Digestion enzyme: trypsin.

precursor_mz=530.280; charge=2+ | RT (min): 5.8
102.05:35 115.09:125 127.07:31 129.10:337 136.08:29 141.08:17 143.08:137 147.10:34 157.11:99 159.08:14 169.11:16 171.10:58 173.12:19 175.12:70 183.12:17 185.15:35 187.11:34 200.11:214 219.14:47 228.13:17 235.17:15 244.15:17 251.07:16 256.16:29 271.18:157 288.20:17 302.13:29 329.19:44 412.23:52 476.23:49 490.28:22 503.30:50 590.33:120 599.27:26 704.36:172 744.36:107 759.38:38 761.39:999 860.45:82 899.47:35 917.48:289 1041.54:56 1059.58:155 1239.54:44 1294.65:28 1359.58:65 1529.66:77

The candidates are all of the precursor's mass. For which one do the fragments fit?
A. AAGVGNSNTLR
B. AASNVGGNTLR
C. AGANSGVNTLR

Candidate A.

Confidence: 99%
Peaks accounted for: 115.09 (a2), 143.08 (b2), 175.12 (y1), 200.11 (b3), 228.13 (internal AGV), 271.18 (y2-NH3), 288.20 (y2), 503.30 (y4), 590.33 (y5), 704.36 (y6), 744.36 (y7-NH3), 761.39 (y7), 860.45 (y8), 899.47 (y9-H2O), 917.48 (y9)